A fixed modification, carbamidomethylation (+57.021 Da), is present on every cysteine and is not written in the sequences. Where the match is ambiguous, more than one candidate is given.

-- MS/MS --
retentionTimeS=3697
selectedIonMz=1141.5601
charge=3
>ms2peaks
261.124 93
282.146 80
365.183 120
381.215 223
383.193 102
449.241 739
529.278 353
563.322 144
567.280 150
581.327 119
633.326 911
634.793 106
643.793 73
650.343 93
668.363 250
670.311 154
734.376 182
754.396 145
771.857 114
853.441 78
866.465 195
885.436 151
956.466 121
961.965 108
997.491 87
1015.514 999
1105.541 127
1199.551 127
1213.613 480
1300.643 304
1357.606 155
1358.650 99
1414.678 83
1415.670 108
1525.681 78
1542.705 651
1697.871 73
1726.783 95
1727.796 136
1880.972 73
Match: VPFGQPGAMADQSAGQPSPVSLSPTPPSTPSPYGL (confidence 0.90)
Mass error: +2.5 ppm; Matched intensity: 75%; Bonds covered: 13 of 34; From protein: Rho GTPase-activating protein 44 (ARHGAP44, Q17R89); Species: Homo sapiens; Order not fixed by the main ion series: V1-Q5, P6-A8, D11-Q12, S13-Q16, P17-S18, P19-L22, P24-T25, P26-S28, P30-S31, P32-L35
Fragment ions: PY internal = 261.124 | PSP internal = 282.146 | PSPV internal = 381.215 | SPTP internal = 383.193 | y4 = 449.241 | b5 = 529.278 | PPSTPS internal = 567.280 | PSPVSL internal = 581.327 | y6 = 633.326 | y7 = 734.376 | b8 = 754.396 | b9 = 885.436 | b10 = 956.466 | y10-H2O = 997.491 | y10 = 1015.514 | b12 = 1199.551 | y12 = 1213.613 | y13 = 1300.643 | b16-NH3 = 1525.681 | b16 = 1542.705 | b18 = 1726.783 | b18 iso1 = 1727.796 | y19 = 1880.972

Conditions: The material is from Homo sapiens. The experiment used HCD for fragmentation.